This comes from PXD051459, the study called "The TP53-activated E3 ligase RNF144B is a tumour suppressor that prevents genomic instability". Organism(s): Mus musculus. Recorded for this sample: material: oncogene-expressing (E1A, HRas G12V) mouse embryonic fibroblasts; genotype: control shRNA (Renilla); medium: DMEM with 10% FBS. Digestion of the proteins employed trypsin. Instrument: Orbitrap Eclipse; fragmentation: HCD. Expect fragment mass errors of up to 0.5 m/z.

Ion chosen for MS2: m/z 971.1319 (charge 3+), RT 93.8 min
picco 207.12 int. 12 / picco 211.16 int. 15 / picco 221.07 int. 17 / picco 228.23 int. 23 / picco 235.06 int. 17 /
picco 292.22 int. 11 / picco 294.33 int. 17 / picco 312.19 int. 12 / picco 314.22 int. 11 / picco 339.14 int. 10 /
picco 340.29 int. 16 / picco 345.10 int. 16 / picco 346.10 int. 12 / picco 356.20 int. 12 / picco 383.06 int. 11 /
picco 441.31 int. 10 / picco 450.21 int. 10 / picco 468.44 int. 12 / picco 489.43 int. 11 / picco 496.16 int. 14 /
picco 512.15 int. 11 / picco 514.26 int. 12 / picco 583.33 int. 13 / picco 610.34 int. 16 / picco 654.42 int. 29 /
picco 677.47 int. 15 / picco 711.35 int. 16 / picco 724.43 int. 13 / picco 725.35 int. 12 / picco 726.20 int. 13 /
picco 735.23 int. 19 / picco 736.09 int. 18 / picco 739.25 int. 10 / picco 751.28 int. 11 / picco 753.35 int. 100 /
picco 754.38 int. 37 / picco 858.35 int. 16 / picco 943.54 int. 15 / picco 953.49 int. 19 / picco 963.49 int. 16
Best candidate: THTQDAVPLTLGQEFSGYVQQVQYAM
Confidence in the match: fairly high, 90%
Calculated monoisotopic mass: 2910.3858 Da
Error: -4.1 ppm
Matched intensity: 46%
From protein: Fumarate hydratase, mitochondrial (Fh, P97807)
Protein positions: 231-256
Protein's organism: Mus musculus
Order not fixed by the main ion series: T1-T3, P8-L9, T10-Q20, Q21-V22, Q23-Y24, A25-M26
Matched peaks:
753.35,b7
754.38,b7 13C
654.42,b6
221.07,y2
340.29,b3
963.49,b9
211.16,a2
583.33,b5
468.44,b4
312.19,a3
512.15,y4
292.22,b5^2
450.21,b4-18
739.25,y6